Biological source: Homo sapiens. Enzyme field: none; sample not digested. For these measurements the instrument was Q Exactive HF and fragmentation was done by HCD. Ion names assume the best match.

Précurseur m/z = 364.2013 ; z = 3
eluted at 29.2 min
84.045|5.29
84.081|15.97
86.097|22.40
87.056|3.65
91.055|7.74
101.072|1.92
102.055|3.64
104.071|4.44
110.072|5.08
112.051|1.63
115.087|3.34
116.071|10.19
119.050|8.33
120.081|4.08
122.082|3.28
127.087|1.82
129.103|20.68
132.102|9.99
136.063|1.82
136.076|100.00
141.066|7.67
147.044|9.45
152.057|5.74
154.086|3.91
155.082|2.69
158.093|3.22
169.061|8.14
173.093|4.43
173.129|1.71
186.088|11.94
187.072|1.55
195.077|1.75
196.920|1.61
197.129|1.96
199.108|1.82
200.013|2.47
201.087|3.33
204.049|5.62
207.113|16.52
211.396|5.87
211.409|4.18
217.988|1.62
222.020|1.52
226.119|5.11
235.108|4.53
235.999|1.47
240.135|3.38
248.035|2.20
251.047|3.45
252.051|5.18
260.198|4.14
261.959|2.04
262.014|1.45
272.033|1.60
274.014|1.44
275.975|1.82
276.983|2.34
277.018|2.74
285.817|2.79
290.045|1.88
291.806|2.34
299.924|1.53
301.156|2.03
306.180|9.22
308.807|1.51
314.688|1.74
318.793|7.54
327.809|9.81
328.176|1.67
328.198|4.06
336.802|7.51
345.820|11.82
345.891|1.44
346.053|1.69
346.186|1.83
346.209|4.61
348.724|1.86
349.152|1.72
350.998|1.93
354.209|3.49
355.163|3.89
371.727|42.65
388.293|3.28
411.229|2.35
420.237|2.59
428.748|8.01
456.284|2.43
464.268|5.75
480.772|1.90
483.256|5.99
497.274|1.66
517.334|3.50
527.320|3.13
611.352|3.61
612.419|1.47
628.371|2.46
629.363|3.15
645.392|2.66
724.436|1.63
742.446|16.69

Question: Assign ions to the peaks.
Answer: y1 +L = 132.102 | y2 +K = 260.198 | y3 +K = 388.293 | y4 +E = 517.334 | y5 +Q = 645.392 | y6 +P = 742.446 | y6^2+ = 371.727 | y7^2+ +N = 428.748 | y8^2+ +A = 464.268 | b2 +YA = 235.108 | b3 +N = 349.152 | y5-NH3 = 628.371 | y5-NH3^2+ = 314.688 | y6-H2O = 724.436 | y7-NH3^2+ = 420.237 | a2 = 207.113 | int AN-CO = 158.093 | int AN = 186.088 | int PQ = 226.119 | int PQE = 355.163 | int PQEK = 483.256 | int PQEKK = 611.352 | Imm-E-H2O = 84.045 | Imm-K-NH3 = 84.081 | Imm-L/I = 86.097 | Imm-N = 87.056 | Imm-Q = 101.072 | Imm-E = 102.055 | Imm-Y = 136.076

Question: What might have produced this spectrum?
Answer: YANPQEKKL, probability 99%